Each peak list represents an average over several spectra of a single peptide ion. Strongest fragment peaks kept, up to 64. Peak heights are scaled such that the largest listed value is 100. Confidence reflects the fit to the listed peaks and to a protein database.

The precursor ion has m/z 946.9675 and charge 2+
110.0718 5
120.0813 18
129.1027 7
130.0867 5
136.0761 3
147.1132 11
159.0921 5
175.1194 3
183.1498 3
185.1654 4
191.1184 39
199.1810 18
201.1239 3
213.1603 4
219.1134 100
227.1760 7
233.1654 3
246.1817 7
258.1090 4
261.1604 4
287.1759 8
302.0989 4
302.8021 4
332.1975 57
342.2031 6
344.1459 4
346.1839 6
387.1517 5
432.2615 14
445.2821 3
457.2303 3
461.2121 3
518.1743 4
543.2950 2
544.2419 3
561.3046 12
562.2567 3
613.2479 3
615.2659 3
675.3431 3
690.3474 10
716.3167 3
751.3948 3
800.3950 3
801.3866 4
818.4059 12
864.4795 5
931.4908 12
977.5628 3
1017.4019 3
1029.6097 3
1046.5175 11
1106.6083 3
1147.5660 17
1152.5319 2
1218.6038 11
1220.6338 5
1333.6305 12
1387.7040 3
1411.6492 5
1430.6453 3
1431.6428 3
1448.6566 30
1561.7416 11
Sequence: AFLIDDATDIQEEWVK
Confidence: firm
Modified residues: none
Formula: C86H129N19O29
Monoisotopic mass: 1891.9204 Da
Bond coverage: 14 of 15
Residues the ladder does not order: A1-F2
Peaks accounted for: F immonium = 120.08 | y1-H2O = 129.10 | y1-NH3 = 130.09 | y1 = 147.11 | W immonium = 159.09 | a2 = 191.12 | LI-CO internal = 199.18 | b2 = 219.11 | LI internal = 227.18 | FL-CO internal = 233.17 | y2 = 246.18 | QE internal = 258.11 | FL internal = 261.16 | DDA internal = 302.10 | b3 = 332.20 | LID internal = 342.20 | IDD internal = 344.15 | QEE internal = 387.15 | y3 = 432.26 | b4 = 445.28 | LIDD internal = 457.23 | y4-H2O = 543.30 | EEWV internal = 544.24 | y4 = 561.30 | b6 = 675.34 | y5 = 690.35 | y12-NH3++ = 716.32 | y6-H2O = 800.40 | y6-NH3 = 801.39 | y6 = 818.41 | y7 = 931.49 | y8 = 1046.52 | y9 = 1147.57 | y10 = 1218.60 | y11 = 1333.63 | y12-H2O = 1430.65 | y12-NH3 = 1431.64 | y12 = 1448.66 | y13 = 1561.74

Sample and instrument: Material from Escherichia coli was analysed. How were the ions fragmented? By HCD.